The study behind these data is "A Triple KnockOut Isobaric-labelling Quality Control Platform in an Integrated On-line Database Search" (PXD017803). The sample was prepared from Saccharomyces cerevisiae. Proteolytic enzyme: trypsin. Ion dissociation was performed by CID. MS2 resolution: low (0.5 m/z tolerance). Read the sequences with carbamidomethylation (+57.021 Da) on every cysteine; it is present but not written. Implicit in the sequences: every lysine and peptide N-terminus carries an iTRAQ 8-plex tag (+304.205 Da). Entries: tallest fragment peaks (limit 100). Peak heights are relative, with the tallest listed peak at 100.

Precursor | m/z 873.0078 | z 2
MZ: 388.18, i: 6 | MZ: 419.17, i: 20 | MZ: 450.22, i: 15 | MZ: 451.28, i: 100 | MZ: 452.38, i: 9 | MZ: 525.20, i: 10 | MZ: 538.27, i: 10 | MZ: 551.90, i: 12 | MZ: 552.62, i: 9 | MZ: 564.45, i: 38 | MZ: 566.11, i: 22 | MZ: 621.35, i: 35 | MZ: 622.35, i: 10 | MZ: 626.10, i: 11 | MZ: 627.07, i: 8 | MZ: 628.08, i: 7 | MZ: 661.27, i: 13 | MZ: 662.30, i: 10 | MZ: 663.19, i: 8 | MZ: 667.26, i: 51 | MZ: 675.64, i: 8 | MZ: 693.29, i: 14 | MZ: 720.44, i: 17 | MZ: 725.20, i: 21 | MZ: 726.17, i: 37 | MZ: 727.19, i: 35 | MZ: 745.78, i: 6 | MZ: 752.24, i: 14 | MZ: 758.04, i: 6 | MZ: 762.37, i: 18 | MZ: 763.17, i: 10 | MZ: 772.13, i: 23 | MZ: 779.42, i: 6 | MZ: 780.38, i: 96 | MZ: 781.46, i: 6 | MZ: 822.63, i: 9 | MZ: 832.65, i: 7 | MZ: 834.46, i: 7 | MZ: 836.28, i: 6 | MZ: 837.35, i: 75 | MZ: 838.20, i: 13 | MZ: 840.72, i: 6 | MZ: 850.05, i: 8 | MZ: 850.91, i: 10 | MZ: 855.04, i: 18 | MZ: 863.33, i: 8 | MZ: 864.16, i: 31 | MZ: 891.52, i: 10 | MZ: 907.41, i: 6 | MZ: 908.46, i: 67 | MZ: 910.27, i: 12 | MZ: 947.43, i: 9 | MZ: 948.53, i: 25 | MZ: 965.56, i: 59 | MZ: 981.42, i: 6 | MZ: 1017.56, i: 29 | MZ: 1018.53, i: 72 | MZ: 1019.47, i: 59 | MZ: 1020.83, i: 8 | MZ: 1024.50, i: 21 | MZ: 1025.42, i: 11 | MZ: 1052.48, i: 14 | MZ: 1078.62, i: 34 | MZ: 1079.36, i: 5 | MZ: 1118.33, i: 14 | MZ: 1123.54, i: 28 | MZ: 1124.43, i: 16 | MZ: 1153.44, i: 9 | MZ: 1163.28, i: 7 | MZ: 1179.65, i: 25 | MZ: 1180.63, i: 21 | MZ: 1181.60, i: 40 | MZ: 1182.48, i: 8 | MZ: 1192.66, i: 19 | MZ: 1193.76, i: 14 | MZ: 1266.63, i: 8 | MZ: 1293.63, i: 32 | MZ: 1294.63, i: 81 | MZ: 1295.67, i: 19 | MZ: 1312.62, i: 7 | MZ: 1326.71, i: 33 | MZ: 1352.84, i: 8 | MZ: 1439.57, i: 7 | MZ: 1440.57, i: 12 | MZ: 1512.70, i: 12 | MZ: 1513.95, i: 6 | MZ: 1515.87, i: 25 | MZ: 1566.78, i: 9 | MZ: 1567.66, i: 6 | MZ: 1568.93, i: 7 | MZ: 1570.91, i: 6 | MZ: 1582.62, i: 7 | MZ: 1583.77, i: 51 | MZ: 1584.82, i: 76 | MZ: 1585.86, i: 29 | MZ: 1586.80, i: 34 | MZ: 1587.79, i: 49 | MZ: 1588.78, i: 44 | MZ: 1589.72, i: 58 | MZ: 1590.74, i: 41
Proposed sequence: NFTIQGSEIK - very strong
Mods: only the fixed ones | Elemental formula: C64[13C]14H129N19[15N]2O23 | Explained intensity: 43% | Bond coverage: 8 of 9 | Protein: Cysteine--tRNA ligase (YNL247W, P53852) | Location: 150-159 | Species: Saccharomyces cerevisiae | Order not shown by the fragments: G6-S7
Labelled peaks:
451.28,y(1)
564.45,y(2)
693.29,y(3)
837.35,y(5)
965.56,y(6)
1078.62,y(7)
1179.65,y(8)
1326.71,y(9)
419.17,b(1)
667.26,b(3)
908.46,b(5)
1052.48,b(7)
1181.60,b(8)
1294.63,b(9)
762.37,b(4)-H2O
891.52,b(5)-NH3
947.43,b(6)-H2O
538.27,a(2)
1024.50,a(7)
1266.63,a(9)
780.38,b(4) or y(4)
948.53,y(6)-NH3 or b(6)-NH3
864.16,p-H2O++
452.38,y(1) isotope
763.17,b(4)-H2O isotope
838.20,y(5) isotope
1180.63,y(8) isotope
1182.48,b(8) isotope
1295.67,b(9) isotope